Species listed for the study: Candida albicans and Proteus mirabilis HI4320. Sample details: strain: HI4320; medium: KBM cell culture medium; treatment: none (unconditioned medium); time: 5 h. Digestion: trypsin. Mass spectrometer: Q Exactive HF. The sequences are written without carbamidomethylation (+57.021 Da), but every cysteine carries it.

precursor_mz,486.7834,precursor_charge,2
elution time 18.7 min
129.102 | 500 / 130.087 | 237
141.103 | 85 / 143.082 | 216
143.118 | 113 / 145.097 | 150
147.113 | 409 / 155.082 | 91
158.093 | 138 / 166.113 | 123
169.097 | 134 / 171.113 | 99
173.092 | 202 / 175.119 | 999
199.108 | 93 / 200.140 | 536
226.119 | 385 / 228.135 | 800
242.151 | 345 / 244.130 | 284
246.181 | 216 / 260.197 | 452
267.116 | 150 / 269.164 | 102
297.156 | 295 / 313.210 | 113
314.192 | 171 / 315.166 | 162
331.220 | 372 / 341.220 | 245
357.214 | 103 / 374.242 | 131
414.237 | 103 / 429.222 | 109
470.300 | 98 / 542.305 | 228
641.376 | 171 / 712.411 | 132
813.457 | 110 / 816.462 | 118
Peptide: AATAVIDRR
ID confidence: 0.99
Formula: C40H73N15O13
Calculated monoisotopic mass: 971.5512 Da
Explained intensity: 49%
Backbone bonds with an ion: 6 of 8
Protein match: Alanine racemase (alr, B4EYI7)
Measured neutral mass: 971.552 Da
Stretches of unproven order: I6-D7
Marked peaks: b_2 143.082, AV-CO internal 143.118, AT-CO internal 145.097, AT-H2O internal 155.082, y_1-NH3 158.093, AV internal 171.113, AT internal 173.092, y_1 175.119, b_3-H2O 226.119, b_3 244.130, b_4-H2O 297.156, y_2-H2O 313.210, y_2-NH3 314.192, b_4 315.166, y_2 331.220, b_5 414.237, y_3-NH3 429.222, y_4-NH3 542.305, y_5-NH3 641.376, y_6-NH3 712.411, y_7-NH3 813.457